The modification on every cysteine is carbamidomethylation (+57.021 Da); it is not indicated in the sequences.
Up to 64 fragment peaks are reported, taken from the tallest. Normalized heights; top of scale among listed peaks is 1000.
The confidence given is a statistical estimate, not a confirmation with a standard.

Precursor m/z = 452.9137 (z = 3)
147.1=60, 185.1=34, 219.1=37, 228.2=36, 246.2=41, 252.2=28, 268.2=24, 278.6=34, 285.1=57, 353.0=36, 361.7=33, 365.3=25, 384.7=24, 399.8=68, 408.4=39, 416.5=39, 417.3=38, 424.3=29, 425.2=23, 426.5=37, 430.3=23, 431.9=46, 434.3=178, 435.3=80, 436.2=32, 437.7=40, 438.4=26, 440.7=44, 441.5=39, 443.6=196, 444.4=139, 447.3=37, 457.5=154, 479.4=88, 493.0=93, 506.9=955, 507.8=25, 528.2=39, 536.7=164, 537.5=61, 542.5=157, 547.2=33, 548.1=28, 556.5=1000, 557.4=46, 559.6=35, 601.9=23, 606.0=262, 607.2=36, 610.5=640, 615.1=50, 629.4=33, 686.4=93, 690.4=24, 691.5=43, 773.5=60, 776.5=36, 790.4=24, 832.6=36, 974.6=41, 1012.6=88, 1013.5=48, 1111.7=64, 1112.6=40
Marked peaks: 147.1 y(1), 246.2 y(2), 559.6 y(5), 479.4 y(8)(2+), 536.7 y(9)(2+), 610.5 y(10)(2+), 285.1 b(2), 399.8 b(6)(2+), 457.5 b(7)(2+), 1012.6 b(8), 506.9 b(8)(2+), 1111.7 b(9), 606.0 b(10)(2+), 228.2 y(2)-H2O, 542.5 y(5)-NH3, 556.5 b(9)(2+) or b(4), 1013.5 b(8)+i, 1112.6 b(9)+i
Ranked matches:
1) HFDRIEDVVVK - 0.99
Mods: none | Elemental formula: C61H97N17O18 | Monoisotopic mass: 1355.7197 Da | Matched intensity: 64% | Bond coverage: 8 of 10 | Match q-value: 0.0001 | From protein: Glutamate synthase, large subunit (gltB, A0A0H3KEH4) | Residues: 1441-1451 | Protein's organism: Staphylococcus aureus

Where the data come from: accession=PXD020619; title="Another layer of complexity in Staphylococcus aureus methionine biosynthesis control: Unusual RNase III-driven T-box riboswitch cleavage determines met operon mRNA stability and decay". Taxon: Staphylococcus aureus subsp. aureus str. Newman. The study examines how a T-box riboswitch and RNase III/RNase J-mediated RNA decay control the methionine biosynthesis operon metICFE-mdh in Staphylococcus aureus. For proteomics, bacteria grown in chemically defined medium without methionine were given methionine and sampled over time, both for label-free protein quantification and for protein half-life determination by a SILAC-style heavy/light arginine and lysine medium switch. The enzyme used for digestion was trypsin. Fragmentation by CID. MS2 resolution: low (0.5 m/z tolerance).